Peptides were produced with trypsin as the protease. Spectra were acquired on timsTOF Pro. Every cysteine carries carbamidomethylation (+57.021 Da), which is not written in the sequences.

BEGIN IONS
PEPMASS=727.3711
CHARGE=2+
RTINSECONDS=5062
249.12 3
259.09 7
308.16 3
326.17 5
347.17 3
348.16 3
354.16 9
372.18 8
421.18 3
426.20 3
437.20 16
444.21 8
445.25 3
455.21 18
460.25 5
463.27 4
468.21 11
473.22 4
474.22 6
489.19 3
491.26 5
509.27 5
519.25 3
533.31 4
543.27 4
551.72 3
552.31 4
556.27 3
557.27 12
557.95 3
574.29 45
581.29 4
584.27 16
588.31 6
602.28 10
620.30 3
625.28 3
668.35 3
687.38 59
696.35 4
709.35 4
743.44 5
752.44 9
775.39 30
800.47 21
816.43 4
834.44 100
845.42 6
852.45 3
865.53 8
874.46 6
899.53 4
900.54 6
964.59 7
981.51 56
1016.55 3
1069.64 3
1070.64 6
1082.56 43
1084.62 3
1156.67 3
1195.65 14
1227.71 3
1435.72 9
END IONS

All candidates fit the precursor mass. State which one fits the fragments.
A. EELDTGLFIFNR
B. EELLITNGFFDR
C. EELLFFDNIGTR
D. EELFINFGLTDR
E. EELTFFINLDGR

The peptide is EELTFFINLDGR (E).

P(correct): 0.99
Peak assignments: y3 = 347.17, y4 = 460.25, y5 = 574.29, y6 = 687.38, y7 = 834.44, y8 = 981.51, y8++ = 491.26, y9 = 1082.56, y10 = 1195.65, b2 = 259.09, b3 = 372.18, b4 = 473.22, y5-NH3 = 557.27, b3-H2O = 354.16, b4-H2O = 455.21, b5-H2O = 602.28, internal TF = 249.12, internal LTFF = 509.27